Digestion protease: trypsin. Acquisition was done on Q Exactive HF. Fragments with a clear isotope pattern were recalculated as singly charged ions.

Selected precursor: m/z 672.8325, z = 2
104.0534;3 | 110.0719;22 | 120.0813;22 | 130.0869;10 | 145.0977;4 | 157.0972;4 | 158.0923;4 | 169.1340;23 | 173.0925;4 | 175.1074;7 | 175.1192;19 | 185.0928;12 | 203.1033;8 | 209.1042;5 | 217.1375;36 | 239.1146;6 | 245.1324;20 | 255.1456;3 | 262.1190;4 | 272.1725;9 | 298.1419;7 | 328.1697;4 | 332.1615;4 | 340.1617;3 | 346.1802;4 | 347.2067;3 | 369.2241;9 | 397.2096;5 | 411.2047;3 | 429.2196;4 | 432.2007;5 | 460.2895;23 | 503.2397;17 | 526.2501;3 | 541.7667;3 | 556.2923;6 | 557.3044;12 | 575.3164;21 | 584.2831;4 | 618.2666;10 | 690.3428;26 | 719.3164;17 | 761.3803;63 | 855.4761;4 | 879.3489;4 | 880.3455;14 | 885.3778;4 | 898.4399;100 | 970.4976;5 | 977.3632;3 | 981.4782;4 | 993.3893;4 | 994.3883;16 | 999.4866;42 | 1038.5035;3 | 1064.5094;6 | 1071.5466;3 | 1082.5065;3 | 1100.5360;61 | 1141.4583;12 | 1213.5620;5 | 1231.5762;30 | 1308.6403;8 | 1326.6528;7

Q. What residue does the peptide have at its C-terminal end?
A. The residue is arginine (R).

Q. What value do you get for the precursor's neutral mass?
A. The value is 1343.650 Da, the product of (m/z − 1.00728) and 2.

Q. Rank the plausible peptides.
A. IMTTHADDLTAR
Reliability: 0.99

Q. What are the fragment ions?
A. 175.1192 (y1 +R); 347.2067 (y3 +TA); 460.2895 (y4 +L); 575.3164 (y5 +D); 690.3428 (y6 +D); 761.3803 (y7 +A); 898.4399 (y8 +H); 999.4866 (y9 +T); 1100.5360 (y10 +T); 1231.5762 (y11 +M); 245.1324 (b2 +IM); 346.1802 (b3 +T); 584.2831 (b5 +TH); 328.1697 (b6++ +A); 885.3778 (b8 +DD); 158.0923 (y1-NH3); 557.3044 (y5-H2O); 981.4782 (y9-H2O); 541.7667 (y10-H2O++); 1213.5620 (y11-H2O); 429.2196 (b4-H2O); 217.1375 (a2); 556.2923 (a5); 145.0977 (int(TA-CO)); 173.0925 (int(TA)); 175.1074 (int(TT-CO)); 185.0928 (int(TT-H2O)); 203.1033 (int(TT)); 209.1042 (int(HA)); 239.1146 (int(TH)); 340.1617 (int(TTH)); 104.0534 (imm. M); 110.0719 (imm. H)

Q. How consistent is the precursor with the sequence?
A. theoretical_mz=672.8325; error=+0.1 ppm.